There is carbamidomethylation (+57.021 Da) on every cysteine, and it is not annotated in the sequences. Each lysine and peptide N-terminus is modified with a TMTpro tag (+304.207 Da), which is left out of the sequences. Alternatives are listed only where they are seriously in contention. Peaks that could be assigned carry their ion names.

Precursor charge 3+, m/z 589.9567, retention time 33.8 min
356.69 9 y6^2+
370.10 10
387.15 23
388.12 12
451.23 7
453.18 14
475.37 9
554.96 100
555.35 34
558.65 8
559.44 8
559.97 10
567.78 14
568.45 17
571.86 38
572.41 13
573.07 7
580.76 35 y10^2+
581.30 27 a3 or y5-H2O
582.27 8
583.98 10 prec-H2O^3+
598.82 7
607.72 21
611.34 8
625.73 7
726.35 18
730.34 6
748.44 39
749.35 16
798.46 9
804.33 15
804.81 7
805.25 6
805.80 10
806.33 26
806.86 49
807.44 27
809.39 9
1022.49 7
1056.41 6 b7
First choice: CGSCSAEINGRPR
Assignment confidence: 90%
Calculated monoisotopic mass: 1766.8477 Da; Error: +0.3 ppm; Precursor neutral mass: 1766.848 Da; Residues the ladder does not order: C1-S3, C4-E7, I8-R13

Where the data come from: Derived from Streptomyces formicae. Sample details: material: whole-cell biomass; medium: SFM agar; time: 5 days growth. The protein sample was treated with trypsin for digestion. Peptides were fragmented with CID and the spectra were recorded on Orbitrap Eclipse. Fragment tolerance: 0.5 m/z.